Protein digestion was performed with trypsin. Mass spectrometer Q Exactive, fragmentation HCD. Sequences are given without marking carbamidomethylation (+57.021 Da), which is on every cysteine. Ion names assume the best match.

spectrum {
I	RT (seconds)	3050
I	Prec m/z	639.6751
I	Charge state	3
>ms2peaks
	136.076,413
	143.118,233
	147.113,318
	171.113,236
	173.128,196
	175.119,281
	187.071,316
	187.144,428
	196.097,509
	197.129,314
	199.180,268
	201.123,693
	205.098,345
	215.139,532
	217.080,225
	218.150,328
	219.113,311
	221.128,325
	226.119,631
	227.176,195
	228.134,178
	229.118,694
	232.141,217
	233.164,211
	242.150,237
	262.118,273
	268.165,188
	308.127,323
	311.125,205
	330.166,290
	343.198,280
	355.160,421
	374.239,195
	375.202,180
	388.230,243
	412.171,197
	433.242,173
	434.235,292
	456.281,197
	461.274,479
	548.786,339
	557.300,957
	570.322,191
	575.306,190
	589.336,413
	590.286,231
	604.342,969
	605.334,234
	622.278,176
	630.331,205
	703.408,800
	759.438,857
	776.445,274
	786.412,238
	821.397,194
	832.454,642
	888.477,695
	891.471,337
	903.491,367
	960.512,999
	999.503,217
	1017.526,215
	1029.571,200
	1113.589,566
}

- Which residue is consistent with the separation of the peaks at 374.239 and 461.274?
  It works out to 87.035, which fits serine (S) (residue mass 87.032).

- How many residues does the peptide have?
  The peptide has 19 residues.

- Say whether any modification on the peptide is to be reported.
  None.

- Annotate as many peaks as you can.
  147.113: y1 +K
218.150: y2 +A
374.239: y4 +GV
461.274: y5 +S
589.336: y6 +Q
759.438: y8 +GL
888.477: y9 +E
1113.589: y11 +PQ
557.300: y11²⁺
215.139: b2 +LT
343.198: b4 +AG
456.281: b5 +I
570.322: b6 +N
201.123: y2-NH3
999.503: y10-NH3
548.786: y11-NH3²⁺
197.129: b2-H2O
268.165: b3-H2O
786.412: b8-H2O
187.144: a2
228.134: internal-GVA
242.150: internal-AGI
355.160: internal-PQE
375.202: internal-INF

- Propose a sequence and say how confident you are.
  {"LTAGINFSPQEGLQSGVAK": "99%"}